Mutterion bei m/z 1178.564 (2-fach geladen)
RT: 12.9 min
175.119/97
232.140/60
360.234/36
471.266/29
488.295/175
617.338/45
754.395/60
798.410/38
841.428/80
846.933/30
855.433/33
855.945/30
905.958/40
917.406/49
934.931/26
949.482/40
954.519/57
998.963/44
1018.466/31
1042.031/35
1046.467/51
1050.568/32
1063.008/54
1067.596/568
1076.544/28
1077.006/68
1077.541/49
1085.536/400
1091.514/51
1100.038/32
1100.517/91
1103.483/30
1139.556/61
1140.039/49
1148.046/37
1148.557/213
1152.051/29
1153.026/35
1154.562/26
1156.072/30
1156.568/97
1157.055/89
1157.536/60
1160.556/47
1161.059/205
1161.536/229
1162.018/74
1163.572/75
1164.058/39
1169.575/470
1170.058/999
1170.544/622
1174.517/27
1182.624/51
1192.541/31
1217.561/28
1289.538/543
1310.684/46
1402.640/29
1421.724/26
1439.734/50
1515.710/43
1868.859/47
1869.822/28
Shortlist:
* GESGQSTNREQDLLSHEQKGR, 99%
PTMs: none; Formula: C93H154N34O38; Protein match: Semenogelin-1 (SEMG1, P04279); Location: 405-425; Precursor neutral mass: 2355.113 Da; Order taken from the database: G1-E2, G4-Q5
Explained peaks: 175.119 = y1; 232.140 = y2; 360.234 = y3; 488.295 = y4; 617.338 = y5; 754.395 = y6; 841.428 = y7; 954.519 = y8; 1067.596 = y9; 1182.624 = y10; 1310.684 = y11; 1439.734 = y12; 798.410 = y13²⁺; 855.433 = y14²⁺; 905.958 = y15²⁺; 949.482 = y16²⁺; 1042.031 = y18²⁺; 1085.536 = y19²⁺; 917.406 = b9; 1046.467 = b10; 1174.517 = b11; 1289.538 = b12; 1402.640 = b13; 1515.710 = b14; 1868.859 = b17; 934.931 = b17²⁺; 998.963 = b18²⁺; 1063.008 = b19²⁺; 1091.514 = b20²⁺; 471.266 = y4-NH3; 1050.568 = y9-NH3; 1421.724 = y12-H2O; 846.933 = y14-NH3²⁺; 1076.544 = y19-H2O²⁺; 1077.006 = y19-NH3²⁺; 1169.575 = precursor-H2O²⁺; 1170.058 = precursor-NH3²⁺

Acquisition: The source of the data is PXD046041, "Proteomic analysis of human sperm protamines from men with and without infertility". Sample organism: Homo sapiens. Sample details: material: sperm; extract: acid-extracted protamines, gel bands of protamine 1 and 2. Cleaved with trypsin. Instrument for these spectra: Orbitrap Fusion Lumos.